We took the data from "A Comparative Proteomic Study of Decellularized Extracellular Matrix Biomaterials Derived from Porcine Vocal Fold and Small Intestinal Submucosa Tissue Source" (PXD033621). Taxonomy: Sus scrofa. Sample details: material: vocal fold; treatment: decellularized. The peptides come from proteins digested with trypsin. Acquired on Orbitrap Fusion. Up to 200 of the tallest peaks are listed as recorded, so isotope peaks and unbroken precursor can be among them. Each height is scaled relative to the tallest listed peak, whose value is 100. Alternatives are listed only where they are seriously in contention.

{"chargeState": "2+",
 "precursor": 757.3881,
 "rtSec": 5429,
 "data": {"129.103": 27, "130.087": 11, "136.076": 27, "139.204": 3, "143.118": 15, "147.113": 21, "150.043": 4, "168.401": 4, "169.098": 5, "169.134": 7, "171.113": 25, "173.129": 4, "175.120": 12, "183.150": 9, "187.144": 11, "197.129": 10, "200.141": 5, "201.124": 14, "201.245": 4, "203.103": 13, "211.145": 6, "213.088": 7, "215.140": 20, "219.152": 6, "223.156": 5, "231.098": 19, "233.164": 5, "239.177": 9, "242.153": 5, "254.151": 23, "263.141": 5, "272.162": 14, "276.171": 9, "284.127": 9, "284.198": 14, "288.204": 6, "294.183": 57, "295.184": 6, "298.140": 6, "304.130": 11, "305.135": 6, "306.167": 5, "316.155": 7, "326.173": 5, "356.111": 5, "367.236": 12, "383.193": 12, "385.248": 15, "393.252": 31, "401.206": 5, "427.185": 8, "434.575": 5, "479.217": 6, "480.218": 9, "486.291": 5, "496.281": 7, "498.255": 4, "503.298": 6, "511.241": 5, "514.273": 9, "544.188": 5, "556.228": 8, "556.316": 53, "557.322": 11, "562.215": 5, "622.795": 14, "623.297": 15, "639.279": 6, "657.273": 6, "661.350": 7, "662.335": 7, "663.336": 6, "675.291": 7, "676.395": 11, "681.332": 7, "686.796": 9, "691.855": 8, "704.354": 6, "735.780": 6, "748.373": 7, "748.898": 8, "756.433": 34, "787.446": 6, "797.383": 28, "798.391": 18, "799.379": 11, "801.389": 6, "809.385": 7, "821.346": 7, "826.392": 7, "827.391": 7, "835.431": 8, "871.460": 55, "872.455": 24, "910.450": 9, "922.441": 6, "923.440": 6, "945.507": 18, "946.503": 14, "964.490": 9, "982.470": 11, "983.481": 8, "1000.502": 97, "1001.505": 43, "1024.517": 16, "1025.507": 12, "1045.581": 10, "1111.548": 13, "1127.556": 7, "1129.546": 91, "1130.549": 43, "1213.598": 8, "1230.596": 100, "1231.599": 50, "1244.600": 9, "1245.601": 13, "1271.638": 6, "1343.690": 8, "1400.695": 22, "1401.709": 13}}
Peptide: LGLTEEDSIYVFK
Probability: 90%
Monoisotopic mass: 1512.7712 Da
Matched intensity: 61%
Cleavages seen: 10 of 12
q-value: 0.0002
Source protein: Calsequestrin (CASQ1, A0A8D0QQ55)
Residues: 121-133
Neutral mass: 1512.762 Da
Order not fixed by the main ion series: D7-I9
Annotation: y1-H2O = 129.10; y1-NH3 = 130.09; imm. Y = 136.08; a2 = 143.12; y1 = 147.11; b2 = 171.11; SI-CO internal = 173.13; LT-CO internal = 187.14; LT-H2O internal = 197.13; SI internal = 201.12; TE-CO internal = 203.10; TE-H2O internal = 213.09; LT internal = 215.14; TE internal = 231.10; GLT-H2O internal = 254.15; YV internal = 263.14; GLT internal = 272.16; y2-H2O = 276.17; b3 = 284.20; y2 = 294.18; y2 iso1 = 295.18; b4-H2O = 367.24; b4 = 385.25; y3 = 393.25; GLTE internal = 401.21; DSIY internal = 479.22; b5-H2O = 496.28; y4 = 556.32; y4 iso1 = 557.32; y12-H2O²⁺ = 691.86; y7 = 871.46; y7 iso1 = 872.46; y8 = 1000.50; y8 iso1 = 1001.51; y9 = 1129.55; y9 iso1 = 1130.55; y10 = 1230.60; y10 iso1 = 1231.60; y11 = 1343.69; y12 = 1400.70; y12 iso1 = 1401.71